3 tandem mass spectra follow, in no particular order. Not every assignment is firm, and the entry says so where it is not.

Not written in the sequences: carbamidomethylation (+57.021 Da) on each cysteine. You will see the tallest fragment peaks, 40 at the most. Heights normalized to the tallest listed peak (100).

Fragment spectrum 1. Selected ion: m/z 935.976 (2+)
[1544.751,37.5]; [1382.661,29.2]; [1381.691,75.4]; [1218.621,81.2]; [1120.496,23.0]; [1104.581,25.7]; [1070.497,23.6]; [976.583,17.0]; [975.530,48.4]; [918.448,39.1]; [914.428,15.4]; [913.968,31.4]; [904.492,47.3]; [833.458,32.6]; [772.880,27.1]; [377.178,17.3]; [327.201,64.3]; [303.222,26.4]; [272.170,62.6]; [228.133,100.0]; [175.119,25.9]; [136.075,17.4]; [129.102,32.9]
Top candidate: INVYYNEAAGNKYVPR (confidence 99%)
Modifications: none; Chemical formula: C85H127N23O25; Protein match: Tubulin beta-2A chain (TUBB2A, Q13885); Location: 47-62; Measured neutral mass: 1869.937 Da; Residues whose order the peaks leave open: I1-N2, G10-V14
Annotated peaks:
175.119 → y1
272.170 → y2
833.458 → y7
904.492 → y8
975.530 → y9
1104.581 → y10
1218.621 → y11
1381.691 → y12
1544.751 → y13
772.880 → y13^2
228.133 → b2
327.201 → b3
377.178 → NVY internal
136.075 → Y immonium

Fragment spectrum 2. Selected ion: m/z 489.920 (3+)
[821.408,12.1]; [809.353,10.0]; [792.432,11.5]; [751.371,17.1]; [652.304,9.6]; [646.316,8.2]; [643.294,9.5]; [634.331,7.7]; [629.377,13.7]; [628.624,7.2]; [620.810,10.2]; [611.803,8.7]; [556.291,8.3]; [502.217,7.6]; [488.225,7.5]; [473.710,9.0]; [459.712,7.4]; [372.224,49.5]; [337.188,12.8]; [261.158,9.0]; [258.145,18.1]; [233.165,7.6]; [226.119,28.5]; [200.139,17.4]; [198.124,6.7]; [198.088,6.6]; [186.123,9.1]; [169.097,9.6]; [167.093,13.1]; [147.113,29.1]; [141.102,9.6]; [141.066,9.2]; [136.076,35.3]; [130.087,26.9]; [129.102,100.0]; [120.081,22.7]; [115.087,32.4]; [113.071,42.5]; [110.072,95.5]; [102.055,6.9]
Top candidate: NLEAQHKELEEK (confidence 90%)
Modifications: none; Chemical formula: C62H102N18O23; Protein match: Septin-7 (SEPTIN7, Q16181); Location: 389-400; Measured neutral mass: 1466.738 Da; Residues whose order the peaks leave open: N1-L2, A4-E11
Annotated peaks:
147.113 → y1
556.291 → y9^2
620.810 → y10^2
129.102 → y1-18
130.087 → y1-17
258.145 → y2-18
611.803 → y10-18^2
200.139 → a2
102.055 → E immonium
110.072 → H immonium

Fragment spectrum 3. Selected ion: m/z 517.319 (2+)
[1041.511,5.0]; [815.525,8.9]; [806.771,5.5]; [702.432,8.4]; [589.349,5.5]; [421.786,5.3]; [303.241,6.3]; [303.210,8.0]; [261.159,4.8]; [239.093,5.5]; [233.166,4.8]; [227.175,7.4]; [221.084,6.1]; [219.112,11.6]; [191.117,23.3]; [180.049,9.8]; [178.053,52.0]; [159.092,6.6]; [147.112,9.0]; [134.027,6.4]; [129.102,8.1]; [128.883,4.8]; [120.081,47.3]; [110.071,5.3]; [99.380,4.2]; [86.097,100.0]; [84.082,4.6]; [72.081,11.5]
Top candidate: AFLLESLLK (confidence 70%)
Measured neutral mass: 1032.623 Da
Annotated peaks:
147.112 → y1
589.349 → y5
702.432 → y6
815.525 → y7
219.112 → b2
129.102 → y1-18
191.117 → a2
227.175 → LL internal
233.166 → FL-28 internal
261.159 → FL internal
84.082 → K-17 immonium
86.097 → L/I immonium
120.081 → F immonium

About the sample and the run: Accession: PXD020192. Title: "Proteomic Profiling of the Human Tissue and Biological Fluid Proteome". Origin (species): Homo sapiens. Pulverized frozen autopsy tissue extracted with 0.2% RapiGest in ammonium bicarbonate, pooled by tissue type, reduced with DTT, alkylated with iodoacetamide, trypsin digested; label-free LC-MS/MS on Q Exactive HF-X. Sample conditions: material: medulla oblongata; clinical group: normal. Protease: trypsin. Peptide fragmentation: HCD.